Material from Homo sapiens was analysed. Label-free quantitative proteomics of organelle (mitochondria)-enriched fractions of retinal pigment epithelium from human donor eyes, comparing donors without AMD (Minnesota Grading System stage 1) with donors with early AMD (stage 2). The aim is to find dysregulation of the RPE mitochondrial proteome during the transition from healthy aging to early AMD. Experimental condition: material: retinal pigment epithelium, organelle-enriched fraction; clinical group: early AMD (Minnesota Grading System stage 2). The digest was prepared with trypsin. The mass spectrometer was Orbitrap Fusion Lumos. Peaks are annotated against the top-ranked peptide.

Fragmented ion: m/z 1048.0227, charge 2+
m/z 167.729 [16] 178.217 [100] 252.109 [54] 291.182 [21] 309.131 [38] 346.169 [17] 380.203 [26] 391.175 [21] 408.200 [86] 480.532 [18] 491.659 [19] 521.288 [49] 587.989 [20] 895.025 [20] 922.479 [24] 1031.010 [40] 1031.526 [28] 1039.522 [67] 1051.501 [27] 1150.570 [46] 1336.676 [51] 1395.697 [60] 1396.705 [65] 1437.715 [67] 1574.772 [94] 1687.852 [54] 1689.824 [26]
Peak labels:
y8	1051.501
y9 +V	1150.570
y11 +SV	1336.676
y12 +T	1437.715
y13 +H	1574.772
y14 +L	1687.852
y16++ +GV	922.479
b2 +NH	252.109
b3 +G	309.131
b4 +V	408.200
b5 +L	521.288
b4-NH3	391.175
a4	380.203
precursor-NH3++	1039.522
Candidate: NHGVLHTSVVLLTEMC[Carbamidomethyl]ER
Confidence in the match: probable
Runners-up: -
Modified residues: carbamidomethylation on C16 | Elemental formula: C88H147N27O28S2 | Calculated monoisotopic mass: 2094.0350 Da | Precursor mass error: -2.0 ppm | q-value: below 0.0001 | Source protein: AP-1 complex subunit gamma-1 (AP1G1, O43747) | Observed mass: 2094.031 Da | Stretches of unproven order: N1-H2, S8-V9, L11-R18